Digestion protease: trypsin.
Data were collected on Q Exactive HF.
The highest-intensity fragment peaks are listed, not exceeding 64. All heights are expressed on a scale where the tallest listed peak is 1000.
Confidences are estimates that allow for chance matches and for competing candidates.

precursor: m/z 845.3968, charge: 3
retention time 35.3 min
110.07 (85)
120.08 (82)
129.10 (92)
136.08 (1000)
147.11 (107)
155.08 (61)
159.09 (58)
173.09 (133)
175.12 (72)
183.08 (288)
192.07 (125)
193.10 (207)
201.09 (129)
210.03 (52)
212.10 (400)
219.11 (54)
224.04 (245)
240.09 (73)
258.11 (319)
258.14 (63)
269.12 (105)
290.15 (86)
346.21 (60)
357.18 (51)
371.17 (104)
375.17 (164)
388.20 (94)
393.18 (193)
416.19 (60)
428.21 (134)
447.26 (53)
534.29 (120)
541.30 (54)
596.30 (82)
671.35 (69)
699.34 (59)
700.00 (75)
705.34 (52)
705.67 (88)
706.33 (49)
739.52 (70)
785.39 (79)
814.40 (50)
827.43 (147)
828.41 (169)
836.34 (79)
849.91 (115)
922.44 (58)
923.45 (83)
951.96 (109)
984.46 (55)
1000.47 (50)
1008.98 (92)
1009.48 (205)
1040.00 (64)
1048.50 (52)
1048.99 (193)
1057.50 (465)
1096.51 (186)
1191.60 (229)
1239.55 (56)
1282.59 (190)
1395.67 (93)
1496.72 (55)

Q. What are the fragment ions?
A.
- y(1)+, 147.11
- y(3)+, 346.21
- y(4)+, 447.26
- y(5)+, 534.29
- y(6)+, 671.35
- y(7)+, 785.39
- y(8)+, 922.44
- y(9)+, 1009.48
- y(10)+, 1096.51
- y(11)+, 1282.59
- y(12)+, 1395.67
- y(13)+, 1496.72
- y(15)++, 849.91
- y(16)++, 923.45
- y(17)++, 951.96
- y(18)++, 1008.98
- y(19)++, 1057.50
- b(2)+, 201.09
- b(3)+, 258.11
- b(8)+, 836.34
- y(1)-H2O+, 129.10
- y(2)-NH3+, 258.14
- y(18)-NH3++, 1000.47
- y(19)-H2O++, 1048.50
- y(19)-NH3++, 1048.99
- b(2)-H2O+, 183.08
- b(3)-H2O+, 240.09
- a(2)+, 173.09
- int PN, 212.10
- int PNG, 269.12
- int YPN, 375.17
- int PNGF, 416.19
- immonium H, 110.07
- immonium F, 120.08
- immonium Y, 136.08
- immonium W, 159.09

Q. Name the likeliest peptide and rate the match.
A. EAGYPNGFTTTLWSSHNHSTAQK 0.99